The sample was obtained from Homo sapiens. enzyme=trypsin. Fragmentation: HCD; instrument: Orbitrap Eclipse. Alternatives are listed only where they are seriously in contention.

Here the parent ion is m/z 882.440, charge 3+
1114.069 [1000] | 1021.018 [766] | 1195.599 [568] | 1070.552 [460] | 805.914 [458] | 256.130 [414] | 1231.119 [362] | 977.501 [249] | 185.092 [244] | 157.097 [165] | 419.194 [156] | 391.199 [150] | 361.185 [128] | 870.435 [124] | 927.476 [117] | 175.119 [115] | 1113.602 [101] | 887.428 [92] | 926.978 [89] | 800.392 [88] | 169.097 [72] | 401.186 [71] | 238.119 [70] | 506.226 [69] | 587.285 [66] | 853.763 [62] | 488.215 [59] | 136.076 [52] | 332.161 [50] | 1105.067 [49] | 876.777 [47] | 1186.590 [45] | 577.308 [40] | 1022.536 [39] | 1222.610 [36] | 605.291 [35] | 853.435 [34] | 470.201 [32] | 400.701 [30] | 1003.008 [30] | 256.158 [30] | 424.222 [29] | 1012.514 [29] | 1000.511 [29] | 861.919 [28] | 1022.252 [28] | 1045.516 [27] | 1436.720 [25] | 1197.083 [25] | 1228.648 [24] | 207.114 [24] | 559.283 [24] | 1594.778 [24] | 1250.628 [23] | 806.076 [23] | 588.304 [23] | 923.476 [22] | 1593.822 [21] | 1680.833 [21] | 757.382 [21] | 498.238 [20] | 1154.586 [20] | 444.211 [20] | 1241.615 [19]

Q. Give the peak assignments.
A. 1114.069 (y20^2), 1021.018 (y18^2), 1195.599 (y21^2), 1070.552 (y19^2), 805.914 (y14^2), 256.130 (b3), 1231.119 (y22^2), 977.501 (y17^2), 185.092 (b2), 157.097 (a2), 419.194 (b4), 391.199 (a4), 361.185 (y3), 870.435 (y15^2), 927.476 (y16^2 isotope), 175.119 (y1), 1113.602 (y10), 887.428 (y8), 926.978 (y16^2), 800.392 (y7), 169.097 (int(PA)), 401.186 (b4-H2O), 238.119 (b3-H2O), 506.226 (b5), 587.285 (b6-H2O), 853.763 (y23^3 isotope), 488.215 (b5-H2O), 136.076 (Y immonium), 332.161 (int(PAY)), 1105.067 (y20-H2O^2), 1186.590 (y21-H2O^2), 1222.610 (y22-NH3^2), 605.291 (b6), 853.435 (y23^3), 400.701 (y7^2), 1000.511 (y9), 861.919 (y15-NH3^2), 923.476 (b17^2), 757.382 (y13^2)

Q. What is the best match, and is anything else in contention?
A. SPAYSVSTIEPREDLLSPVQDADR
Probability: 99%